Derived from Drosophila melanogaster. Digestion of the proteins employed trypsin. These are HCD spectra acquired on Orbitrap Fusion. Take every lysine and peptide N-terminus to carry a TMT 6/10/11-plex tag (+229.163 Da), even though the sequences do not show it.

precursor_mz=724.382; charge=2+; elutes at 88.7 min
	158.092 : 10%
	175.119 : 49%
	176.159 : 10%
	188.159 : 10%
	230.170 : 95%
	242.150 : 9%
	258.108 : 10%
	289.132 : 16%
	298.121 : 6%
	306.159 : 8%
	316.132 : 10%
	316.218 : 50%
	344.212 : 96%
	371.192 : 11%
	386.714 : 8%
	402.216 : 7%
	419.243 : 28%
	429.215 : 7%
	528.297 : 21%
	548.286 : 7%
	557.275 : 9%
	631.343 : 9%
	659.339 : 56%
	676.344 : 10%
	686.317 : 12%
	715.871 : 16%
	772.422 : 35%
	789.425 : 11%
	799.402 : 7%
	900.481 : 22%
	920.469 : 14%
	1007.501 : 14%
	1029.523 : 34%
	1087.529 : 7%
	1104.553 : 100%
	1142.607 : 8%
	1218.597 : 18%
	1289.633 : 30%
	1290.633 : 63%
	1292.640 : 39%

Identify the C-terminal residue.
Arginine, symbol R.

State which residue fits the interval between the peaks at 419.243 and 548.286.
For a gap of 129.043, the match is glutamate (E), with residue mass 129.043.

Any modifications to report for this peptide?
No.

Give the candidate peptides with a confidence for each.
{"NPSMLQELMR": "99%"}

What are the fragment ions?
| m/z | ion |
|---|---|
| 158.092 | y1-NH3 |
| 175.119 | y1 |
| 230.170 | cleaved tag |
| 242.150 | int LQ |
| 258.108 | int QE |
| 289.132 | y2-NH3 |
| 298.121 | int PSM-H2O |
| 306.159 | y2 |
| 316.132 | int PSM |
| 316.218 | a1 |
| 344.212 | b1 |
| 371.192 | int LQE |
| 402.216 | y3-NH3 |
| 419.243 | y3 |
| 429.215 | int PSML |
| 528.297 | b3 |
| 548.286 | y4 |
| 557.275 | int PSMLQ |
| 631.343 | a4 |
| 659.339 | b4 |
| 676.344 | y5 |
| 686.317 | int PSMLQE |
| 715.871 | parent-NH3 2+ |
| 772.422 | b5 |
| 789.425 | y6 |
| 900.481 | b6 |
| 920.469 | y7 |
| 1007.501 | y8 |
| 1029.523 | b7 |
| 1087.529 | y9-NH3 |
| 1104.553 | y9 |
| 1142.607 | b8 |

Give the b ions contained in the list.
b1, b3, b4, b5, b6, b7 and b8.